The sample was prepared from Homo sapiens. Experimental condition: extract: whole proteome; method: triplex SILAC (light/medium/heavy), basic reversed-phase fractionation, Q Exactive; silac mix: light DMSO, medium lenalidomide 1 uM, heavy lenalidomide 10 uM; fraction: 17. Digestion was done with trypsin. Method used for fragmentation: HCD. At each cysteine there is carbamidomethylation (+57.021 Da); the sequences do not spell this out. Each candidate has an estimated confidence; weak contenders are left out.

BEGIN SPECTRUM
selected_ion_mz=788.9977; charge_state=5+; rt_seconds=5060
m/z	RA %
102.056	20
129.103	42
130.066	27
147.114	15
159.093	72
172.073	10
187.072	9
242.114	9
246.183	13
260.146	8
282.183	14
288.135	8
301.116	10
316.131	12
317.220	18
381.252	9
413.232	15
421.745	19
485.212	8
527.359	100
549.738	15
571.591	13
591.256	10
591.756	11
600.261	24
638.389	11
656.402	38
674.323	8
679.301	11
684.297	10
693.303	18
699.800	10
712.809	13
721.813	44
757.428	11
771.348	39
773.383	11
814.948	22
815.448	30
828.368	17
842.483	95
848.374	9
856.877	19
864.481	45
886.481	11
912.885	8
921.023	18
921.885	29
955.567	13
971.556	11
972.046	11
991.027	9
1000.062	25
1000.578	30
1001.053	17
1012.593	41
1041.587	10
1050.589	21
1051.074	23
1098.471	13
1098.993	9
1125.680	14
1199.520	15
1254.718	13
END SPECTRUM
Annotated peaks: 147.114 (y1 +K); 246.183 (y2 +V); 317.220 (y3 +A); 527.359 (y5 +PL); 656.402 (y6 +E); 842.483 (y7 +W); 421.745 (y7 2+); 955.567 (y8 +I); 1012.593 (y9 +G); 1125.680 (y10 +L); 1254.718 (y11 +E); 757.428 (y13 2+ +MK); 814.948 (y14 2+ +D); 864.481 (y15 2+ +V); 921.023 (y16 2+ +L); 1000.062 (y18 2+ +GT); 1050.589 (y19 2+ +T); 485.212 (b8 2+); 1098.471 (b9 +E); 549.738 (b9 2+); 1199.520 (b10 +T); 600.261 (b10 2+); 693.303 (b11 2+ +W); 721.813 (b12 2+ +G); 771.348 (b13 2+ +V); 828.368 (b14 2+ +N); 856.877 (b15 2+ +G); 571.591 (b15 3+); 129.103 (y1-H2O); 638.389 (y6-H2O); 413.232 (y7-NH3 2+); 591.256 (b10-H2O 2+); 684.297 (b11-H2O 2+); 712.809 (b12-H2O 2+); 848.374 (b15-NH3 2+); 912.885 (b16-NH3 2+); 1098.993 (b20-NH3 2+); 172.073 (internal-NG); 187.072 (internal-GE); 260.146 (internal-MK); 282.183 (internal-PLA); 288.135 (internal-TW); 301.116 (internal-NGE); 316.131 (internal-WE); 381.252 (internal-PLAV); 102.056 (immonium E); 159.093 (immonium W); 591.756 (b10-H2O 2+ isotope); 815.448 (y14 2+ isotope)
ID: AKHTQENCETWGVNGETGTLVDMKELGIWEPLAVK, probability 0.99
Theoretical neutral mass: 3939.9135 Da
Backbone bonds with an ion: 24 of 34
Source protein: T-complex protein 1 subunit gamma (CCT3, P49368)
Position in protein: 468-502
Protein's organism: Homo sapiens
Neutral mass: 3939.952 Da
Stretches of unproven order: A1-C8, G18-T19, M23-K24, P31-L32